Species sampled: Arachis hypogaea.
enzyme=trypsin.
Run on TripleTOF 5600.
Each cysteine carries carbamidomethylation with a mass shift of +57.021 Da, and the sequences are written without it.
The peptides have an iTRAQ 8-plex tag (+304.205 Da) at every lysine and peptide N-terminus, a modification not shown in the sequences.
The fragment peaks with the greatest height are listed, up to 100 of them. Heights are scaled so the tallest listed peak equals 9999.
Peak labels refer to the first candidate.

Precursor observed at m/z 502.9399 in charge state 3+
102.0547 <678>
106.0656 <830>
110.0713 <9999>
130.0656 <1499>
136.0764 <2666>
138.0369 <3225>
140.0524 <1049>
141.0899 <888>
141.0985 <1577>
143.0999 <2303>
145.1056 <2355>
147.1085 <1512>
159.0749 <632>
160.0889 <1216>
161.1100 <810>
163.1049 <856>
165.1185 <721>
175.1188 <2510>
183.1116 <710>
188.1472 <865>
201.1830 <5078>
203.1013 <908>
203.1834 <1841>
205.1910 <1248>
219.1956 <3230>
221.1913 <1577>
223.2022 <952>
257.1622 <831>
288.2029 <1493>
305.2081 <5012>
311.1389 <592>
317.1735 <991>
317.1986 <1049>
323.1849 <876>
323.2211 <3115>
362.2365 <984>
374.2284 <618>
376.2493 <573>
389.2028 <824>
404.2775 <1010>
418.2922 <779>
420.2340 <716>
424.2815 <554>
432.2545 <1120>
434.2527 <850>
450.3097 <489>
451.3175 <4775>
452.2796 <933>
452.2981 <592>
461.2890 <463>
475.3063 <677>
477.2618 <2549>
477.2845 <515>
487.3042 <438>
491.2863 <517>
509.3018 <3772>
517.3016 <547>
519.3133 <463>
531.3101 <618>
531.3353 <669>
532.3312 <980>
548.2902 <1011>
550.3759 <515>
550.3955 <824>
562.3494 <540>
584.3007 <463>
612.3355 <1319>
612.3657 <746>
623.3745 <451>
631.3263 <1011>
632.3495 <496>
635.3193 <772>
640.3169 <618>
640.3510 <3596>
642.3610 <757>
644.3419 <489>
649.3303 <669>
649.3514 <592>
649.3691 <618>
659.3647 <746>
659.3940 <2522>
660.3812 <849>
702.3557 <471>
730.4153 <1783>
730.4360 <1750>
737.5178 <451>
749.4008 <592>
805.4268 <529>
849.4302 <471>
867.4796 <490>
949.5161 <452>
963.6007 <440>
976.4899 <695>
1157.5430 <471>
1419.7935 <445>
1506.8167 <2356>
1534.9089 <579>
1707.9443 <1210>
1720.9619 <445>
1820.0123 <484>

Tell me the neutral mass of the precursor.
1505.798 Da, which is the difference m/z − 1.00728 multiplied by 3.

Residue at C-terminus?
R, that is, arginine.

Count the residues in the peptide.
It contains 11 residues.

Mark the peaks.
y1 +R 175.1188; y4 +GTV 432.2545; y5 +V 531.3353; y6 +Q 659.3940; y7 +A 730.4153; y8 +H 867.4796; b1 +F 452.2796; b2 +G 509.3018; b3 +M 640.3510; b4²⁺ +H 389.2028; b6 +AQ 976.4899; y2-NH3 257.1622; y6-NH3 642.3610; b2-H2O 491.2863; a1 424.2815; parent 1506.8167; immonium H 110.0713

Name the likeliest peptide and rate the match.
{"FGMHAQVGTVR": "90%"}